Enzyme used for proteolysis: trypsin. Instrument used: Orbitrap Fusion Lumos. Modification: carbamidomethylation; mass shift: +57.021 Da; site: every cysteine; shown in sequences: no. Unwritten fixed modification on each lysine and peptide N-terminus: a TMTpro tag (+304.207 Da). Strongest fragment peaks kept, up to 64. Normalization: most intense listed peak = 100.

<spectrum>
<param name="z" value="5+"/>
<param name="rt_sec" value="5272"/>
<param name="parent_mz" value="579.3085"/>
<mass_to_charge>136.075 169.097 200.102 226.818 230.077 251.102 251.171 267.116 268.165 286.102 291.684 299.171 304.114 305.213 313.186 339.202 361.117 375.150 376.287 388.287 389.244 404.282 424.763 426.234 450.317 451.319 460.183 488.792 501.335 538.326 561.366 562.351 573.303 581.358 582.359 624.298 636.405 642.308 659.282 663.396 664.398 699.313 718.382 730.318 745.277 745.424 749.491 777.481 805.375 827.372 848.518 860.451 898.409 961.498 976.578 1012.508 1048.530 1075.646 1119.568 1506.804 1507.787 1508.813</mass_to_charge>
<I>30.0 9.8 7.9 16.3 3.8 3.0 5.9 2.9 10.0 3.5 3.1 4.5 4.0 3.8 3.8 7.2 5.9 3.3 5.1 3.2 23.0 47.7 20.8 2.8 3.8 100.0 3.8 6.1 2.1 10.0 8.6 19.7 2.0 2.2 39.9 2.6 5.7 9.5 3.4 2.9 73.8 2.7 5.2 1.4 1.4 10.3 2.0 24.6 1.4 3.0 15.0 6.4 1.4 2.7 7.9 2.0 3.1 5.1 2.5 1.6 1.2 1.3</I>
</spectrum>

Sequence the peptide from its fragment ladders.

The 5+ precursor at m/z 579.3085 corresponds to a neutral mass of 2891.506 Da.

y fragments, read from the C-terminus, starting with one water and one proton (19.018):
y1 451.319: +432.301 = K(+304.21)
y2 582.359: +131.040 = M
y3 745.424: +163.065 = Y
y4 860.451: +115.027 = D
y5 961.498: +101.047 = T
y6 1048.530: +87.032 = S
y7 1119.568: +71.038 = A
The gap from the last y ion to the whole peptide (MH+) is 1772.95, which corresponds to residues left unassigned

b series (read from the N-terminus; start 1.007, a proton):
b1 404.282: +403.275 = V with the terminal +304.21
b2 501.335: +97.053 = P
b3 664.398: +163.063 = Y
b4 777.481: +113.083 = L/I
b5 848.518: +71.037 = A
b6 976.578: +128.060 = Q
b7 1075.646: +99.068 = V
b? 1506.804: +431.158 = residues left unassigned

Across the two ladders, b 1506.804 to the complement of y 1119.568: 267.15 = residues left unassigned

Combined: VPYLAQV[431.158 Da][267.15 Da]ASTDYMK. These steps give only the mass of each gap. Leu and Ile weigh the same, so both are written L.

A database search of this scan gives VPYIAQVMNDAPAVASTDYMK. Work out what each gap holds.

431.158: MNDA, 431.147 by calculation
267.15: PAV, 267.158 by calculation
The peptide's calculated mass is 2891.506 Da.

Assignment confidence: 99%
Peak annotations: imm(Y) = 136.075; AP internal = 169.097; AQ internal = 200.102; ND internal = 230.077; PAV internal = 268.165; STD-H2O internal = 286.102; y2^2 = 291.684; AQV internal = 299.171; STD internal = 304.114; tag ion = 305.213; IAQ internal = 313.186; APAV internal = 339.202; MND internal = 361.117; ASTD internal = 375.150; a1 = 376.287; b1 = 404.282; PAVAS internal = 426.234; y1 = 451.319; VMND internal = 460.183; b2 = 501.335; PYIAQ internal = 573.303; y2 = 582.359; a3 = 636.405; b3 = 664.398; y3 = 745.424; a4 = 749.491; b4 = 777.481; b5 = 848.518; y4 = 860.451; y5 = 961.498; b6 = 976.578; y6 = 1048.530; b7 = 1075.646; y7 = 1119.568; b11 = 1506.804